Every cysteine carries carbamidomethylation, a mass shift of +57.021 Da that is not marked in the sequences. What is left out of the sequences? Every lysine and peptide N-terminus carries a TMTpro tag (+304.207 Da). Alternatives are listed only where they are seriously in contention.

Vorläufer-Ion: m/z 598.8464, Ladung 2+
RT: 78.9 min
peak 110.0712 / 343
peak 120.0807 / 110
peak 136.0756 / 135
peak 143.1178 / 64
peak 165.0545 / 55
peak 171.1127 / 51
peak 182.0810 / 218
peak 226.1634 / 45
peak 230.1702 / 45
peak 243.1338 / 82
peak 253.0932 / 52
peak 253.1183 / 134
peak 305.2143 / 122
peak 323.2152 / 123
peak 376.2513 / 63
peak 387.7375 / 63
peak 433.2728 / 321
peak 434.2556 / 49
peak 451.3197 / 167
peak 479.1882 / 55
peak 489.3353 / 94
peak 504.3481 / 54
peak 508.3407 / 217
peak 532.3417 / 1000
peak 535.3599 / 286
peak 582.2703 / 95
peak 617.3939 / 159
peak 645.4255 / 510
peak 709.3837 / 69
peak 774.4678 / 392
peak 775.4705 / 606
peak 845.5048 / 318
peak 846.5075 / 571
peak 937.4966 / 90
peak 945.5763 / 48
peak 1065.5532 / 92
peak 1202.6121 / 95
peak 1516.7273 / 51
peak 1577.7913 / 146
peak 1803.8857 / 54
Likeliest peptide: QVLEAVAY
Confidence in the match: high, 99%
PTMs: only the fixed ones; Explained intensity: 47%; Protein: CaM kinase-like vesicle-associated protein (Camkv, Q63092); Protein's organism: Rattus norvegicus; Neutral mass: 1195.678 Da
Assigned peaks: 532.34: b(2)+; 645.43: b(3)+; 774.47: b(4)+; 433.27: b(1)+; 845.50: b(5)+; 182.08: y(1)+; 136.08: Imm-Y; 253.12: y(2)+; 305.21: cleaved tag; 243.13: internal-LE; 143.12: internal-AV-CO; 504.35: a(2)+; 171.11: internal-AV

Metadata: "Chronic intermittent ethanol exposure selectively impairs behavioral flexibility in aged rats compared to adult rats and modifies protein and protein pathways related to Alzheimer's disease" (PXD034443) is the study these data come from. The biological material was derived from Rattus norvegicus. Digested with trypsin. Instrument for these spectra: Q Exactive HF.